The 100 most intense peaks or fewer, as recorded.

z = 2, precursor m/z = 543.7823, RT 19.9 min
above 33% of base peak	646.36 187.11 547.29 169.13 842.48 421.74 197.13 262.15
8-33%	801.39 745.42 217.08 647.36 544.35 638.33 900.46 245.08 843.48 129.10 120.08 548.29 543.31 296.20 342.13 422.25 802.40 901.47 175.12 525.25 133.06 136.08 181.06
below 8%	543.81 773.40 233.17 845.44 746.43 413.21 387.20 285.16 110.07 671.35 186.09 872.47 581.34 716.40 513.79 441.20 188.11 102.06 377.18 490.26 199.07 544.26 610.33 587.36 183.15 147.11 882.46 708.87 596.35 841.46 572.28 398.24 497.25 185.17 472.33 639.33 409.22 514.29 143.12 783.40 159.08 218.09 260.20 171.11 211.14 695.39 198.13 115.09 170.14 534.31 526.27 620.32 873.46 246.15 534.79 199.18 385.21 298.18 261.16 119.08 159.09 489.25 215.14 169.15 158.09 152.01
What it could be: {"DEPVVGLDSR": "90%"}
Elemental formula: C45H75N13O18
Calculated monoisotopic mass: 1085.5353 Da
Matched intensity: 55%
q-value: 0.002
Measured neutral mass: 1085.550 Da
Order taken from the database: D1-E2
Matched peaks: 102.06 imm(E), 143.12 int GL-CO, 158.09 y1-NH3, 169.13 int PV-CO, 170.14 int PV-CO 13C, 171.11 int GL, 175.12 y1, 197.13 int PV, 198.13 int PV 13C, 217.08 a2, 218.09 a2 13C, 245.08 b2, 262.15 y2, 296.20 int PVV, 342.13 b3, 377.18 y3, 385.21 int VGLD, 413.21 a4, 421.74 y8^2, 422.25 y8^2 13C, 441.20 b4, 490.26 y4, 547.29 y5, 548.29 y5 13C, 646.36 y6, 647.36 y6 13C, 745.42 y7, 746.43 y7 13C, 842.48 y8, 843.48 y8 13C

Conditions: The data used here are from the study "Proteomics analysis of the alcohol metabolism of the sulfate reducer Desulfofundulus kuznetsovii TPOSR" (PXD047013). Species: Desulfofundulus sp. TPOSR. Recorded for this sample: strain: TPOSR (DSM 110707); genome: GCF_011393055.1; material: cells; treatment: methanol (20 mM) as electron donor; time: mid-exponential phase. The sample was digested using trypsin. These are HCD spectra acquired on Orbitrap Exploris 480.